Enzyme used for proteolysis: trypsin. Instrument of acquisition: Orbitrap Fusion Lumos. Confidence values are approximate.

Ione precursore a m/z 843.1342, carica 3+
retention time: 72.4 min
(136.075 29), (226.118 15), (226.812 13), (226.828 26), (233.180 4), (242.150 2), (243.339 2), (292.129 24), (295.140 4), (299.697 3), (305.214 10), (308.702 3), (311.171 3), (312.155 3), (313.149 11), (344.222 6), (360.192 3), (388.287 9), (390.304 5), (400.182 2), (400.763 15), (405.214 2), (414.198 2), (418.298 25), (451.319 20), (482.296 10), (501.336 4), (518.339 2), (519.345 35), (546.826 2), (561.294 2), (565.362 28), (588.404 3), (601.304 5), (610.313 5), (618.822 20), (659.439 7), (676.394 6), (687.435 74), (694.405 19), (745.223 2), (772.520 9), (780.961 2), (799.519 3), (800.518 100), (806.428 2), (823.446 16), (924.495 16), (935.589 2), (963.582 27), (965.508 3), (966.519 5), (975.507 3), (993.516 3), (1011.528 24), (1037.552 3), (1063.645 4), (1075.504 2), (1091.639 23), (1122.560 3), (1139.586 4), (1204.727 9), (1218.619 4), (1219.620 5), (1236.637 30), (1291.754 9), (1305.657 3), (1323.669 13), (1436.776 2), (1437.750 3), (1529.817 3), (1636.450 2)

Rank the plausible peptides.
1. (+304.21)-ITPAIYQISPQSTEENK(+304.21)	near certain, 99%

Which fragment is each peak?
136.075: Y immonium | 226.118: internal PQ | 242.150: internal QI | 292.129: internal YQ | 295.140: internal SPQ-H2O | 305.214: cleaved tag | 313.149: internal SPQ | 390.304: a1 | 400.182: internal SPQS | 405.214: internal IYQ | 414.198: internal PQST | 418.298: b1 | 451.319: y1 | 501.336: b2-H2O | 519.345: b2 | 561.294: y7-H2O^2 | 565.362: y2 | 588.404: a3 | 610.313: y8-NH3^2 | 618.822: y8^2 | 659.439: a4 | 676.394: y3-H2O | 687.435: b4 | 694.405: y3 | 772.520: a5 | 800.518: b5 | 806.428: y4-NH3 | 823.446: y4 | 924.495: y5 | 935.589: a6 | 963.582: b6 | 993.516: y6-H2O | 1011.528: y6 | 1063.645: a7 | 1091.639: b7 | 1122.560: y7-NH3 | 1139.586: y7 | 1204.727: b8 | 1218.619: y8-H2O | 1219.620: y8-NH3 | 1236.637: y8 | 1291.754: b9 | 1305.657: y9-H2O | 1323.669: y9